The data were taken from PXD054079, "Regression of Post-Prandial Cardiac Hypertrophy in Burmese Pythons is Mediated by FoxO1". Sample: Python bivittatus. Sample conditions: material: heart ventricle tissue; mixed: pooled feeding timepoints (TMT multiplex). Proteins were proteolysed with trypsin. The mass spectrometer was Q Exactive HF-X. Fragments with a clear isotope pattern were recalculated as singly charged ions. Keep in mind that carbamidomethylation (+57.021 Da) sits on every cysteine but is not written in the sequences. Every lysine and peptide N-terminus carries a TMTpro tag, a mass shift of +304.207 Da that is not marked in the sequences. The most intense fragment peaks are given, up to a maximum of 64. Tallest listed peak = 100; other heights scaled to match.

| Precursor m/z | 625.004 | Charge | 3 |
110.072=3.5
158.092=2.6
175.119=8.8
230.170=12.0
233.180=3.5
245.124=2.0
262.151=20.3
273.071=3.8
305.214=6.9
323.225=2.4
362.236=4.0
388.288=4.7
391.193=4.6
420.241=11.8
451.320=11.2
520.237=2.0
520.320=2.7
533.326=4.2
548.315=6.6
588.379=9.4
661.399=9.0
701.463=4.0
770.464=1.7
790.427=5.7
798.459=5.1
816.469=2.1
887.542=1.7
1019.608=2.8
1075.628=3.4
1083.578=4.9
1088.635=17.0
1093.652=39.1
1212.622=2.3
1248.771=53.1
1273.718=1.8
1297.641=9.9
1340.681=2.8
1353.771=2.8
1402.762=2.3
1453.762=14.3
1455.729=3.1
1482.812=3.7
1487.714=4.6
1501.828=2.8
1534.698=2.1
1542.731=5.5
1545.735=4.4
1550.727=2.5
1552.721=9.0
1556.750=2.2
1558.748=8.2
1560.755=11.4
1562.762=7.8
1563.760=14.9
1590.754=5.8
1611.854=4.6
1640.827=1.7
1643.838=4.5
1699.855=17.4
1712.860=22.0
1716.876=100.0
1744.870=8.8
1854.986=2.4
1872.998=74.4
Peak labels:
158.09 y(1)-NH3
175.12 y(1)
245.12 y(2)-NH3
262.15 y(2)
305.21 intact tag
391.19 y(3)
420.24 b(1)
520.24 y(4)
533.33 b(2)
790.43 b(4)
1083.58 y(6)
1212.62 y(7)
1340.68 y(8)
1353.77 b(6)
1453.76 y(9)
1482.81 b(7)
1611.85 b(8)
1873.00 precursor
Top hit: DLQEMKEESR 0.99
Explained intensity: 28% | Bond coverage: 8 of 9 | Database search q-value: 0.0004 | From protein: Solute carrier family 2, facilitated glucose transporter member 1 (SLC2A1, A0A9F2R9L3) | Position in protein: 253-262 | Species: Python bivittatus | Residues whose order the peaks leave open: M5-K6